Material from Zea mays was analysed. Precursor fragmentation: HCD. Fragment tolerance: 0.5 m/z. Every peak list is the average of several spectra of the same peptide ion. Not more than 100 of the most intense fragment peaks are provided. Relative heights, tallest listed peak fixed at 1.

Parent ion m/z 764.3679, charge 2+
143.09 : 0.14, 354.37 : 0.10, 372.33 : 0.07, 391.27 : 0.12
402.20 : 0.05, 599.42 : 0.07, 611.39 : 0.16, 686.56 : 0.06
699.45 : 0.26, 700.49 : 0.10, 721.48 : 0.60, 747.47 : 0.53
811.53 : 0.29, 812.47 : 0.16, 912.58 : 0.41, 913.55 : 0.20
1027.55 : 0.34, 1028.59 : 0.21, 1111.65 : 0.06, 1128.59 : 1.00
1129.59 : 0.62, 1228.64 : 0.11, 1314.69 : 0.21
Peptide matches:
  VNSVTDTISAYDSR, 0.90
PTMs: none | Theoretical neutral mass: 1526.7213 Da | Share of listed intensity explained: 68% | Bond coverage: 6 of 13
Annotated peaks: 1128.59 y10, 1129.59 y10 isotope, 912.58 y8, 1027.55 y9, 811.53 y7, 699.45 b7-18, 1314.69 y12, 1028.59 y9 isotope, 913.55 y8 isotope, 611.39 y5, 700.49 b7-18 isotope, 599.42 b6-17, 372.33 a4, 1111.65 y10-17